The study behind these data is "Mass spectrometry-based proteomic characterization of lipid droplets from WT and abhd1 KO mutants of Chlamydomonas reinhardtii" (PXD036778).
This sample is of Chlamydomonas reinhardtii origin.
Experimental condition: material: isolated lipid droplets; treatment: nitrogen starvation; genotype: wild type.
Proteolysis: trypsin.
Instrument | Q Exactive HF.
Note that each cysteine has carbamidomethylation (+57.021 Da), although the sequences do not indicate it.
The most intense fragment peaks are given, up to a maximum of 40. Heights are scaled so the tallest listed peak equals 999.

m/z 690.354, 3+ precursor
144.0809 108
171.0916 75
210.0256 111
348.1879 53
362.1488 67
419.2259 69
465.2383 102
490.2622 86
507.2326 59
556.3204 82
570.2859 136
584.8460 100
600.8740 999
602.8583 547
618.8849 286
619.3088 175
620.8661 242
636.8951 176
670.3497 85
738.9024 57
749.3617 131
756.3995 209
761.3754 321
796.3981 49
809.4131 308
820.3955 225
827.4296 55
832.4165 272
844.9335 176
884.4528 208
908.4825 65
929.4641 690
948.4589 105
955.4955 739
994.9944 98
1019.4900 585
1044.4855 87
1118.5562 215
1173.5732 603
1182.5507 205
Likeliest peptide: VVAGQDVGTVVDPAAAEAAGGSK
Posterior probability: 0.90
Modified residues: none
Monoisotopic mass: 2068.0437 Da
Matched intensity: 27%
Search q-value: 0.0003
Observed mass: 2068.040 Da
Fragment matches: 348.1879 is y4; 419.2259 is y5; 465.2383 is y11^2; 490.2622 is y6; 570.2859 is b6; 619.3088 is y7; 761.3754 is y9; 809.4131 is b9-18; 827.4296 is b9; 832.4165 is y10; 908.4825 is b10-18; 929.4641 is y11; 1044.4855 is y12